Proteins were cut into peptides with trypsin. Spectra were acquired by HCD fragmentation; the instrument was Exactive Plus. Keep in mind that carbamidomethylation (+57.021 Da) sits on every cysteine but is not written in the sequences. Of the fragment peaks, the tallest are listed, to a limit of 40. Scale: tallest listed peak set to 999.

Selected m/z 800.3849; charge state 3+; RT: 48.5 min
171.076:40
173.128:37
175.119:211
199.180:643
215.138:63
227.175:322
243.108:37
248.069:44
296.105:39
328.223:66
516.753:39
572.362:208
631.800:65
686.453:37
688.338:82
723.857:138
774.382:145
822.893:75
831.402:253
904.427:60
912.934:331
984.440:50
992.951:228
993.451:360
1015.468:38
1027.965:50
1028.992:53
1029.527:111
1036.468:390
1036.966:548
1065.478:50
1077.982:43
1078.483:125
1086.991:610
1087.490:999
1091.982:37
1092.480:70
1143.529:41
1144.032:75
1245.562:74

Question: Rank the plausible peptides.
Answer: LLTSCYNTAITECANDQLRR
Estimated confidence: very high

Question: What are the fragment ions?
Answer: y1 = 175.12; a2 = 199.18; int. LT = 215.14; b2 = 227.18; int. SC = 248.07; b3 = 328.22; y8(2+) = 516.75; y4 = 572.36; y10(2+) = 631.80; y11(2+) = 688.34; y12(2+) = 723.86; y13(2+) = 774.38; y14-17(2+) = 822.89; y14(2+) = 831.40; y15-17(2+) = 904.43; y15(2+) = 912.93; y16-17(2+) = 984.44; y16(2+) = 992.95; y16(2+) iso1 = 993.45; y8-17 = 1015.47; y17(2+) = 1036.47; y17(2+) iso1 = 1036.97; y18-18(2+) = 1077.98; y18-17(2+) = 1078.48; y18(2+) = 1086.99; y18(2+) iso1 = 1087.49; y19(2+) = 1143.53; y19(2+) iso1 = 1144.03; y10-17 = 1245.56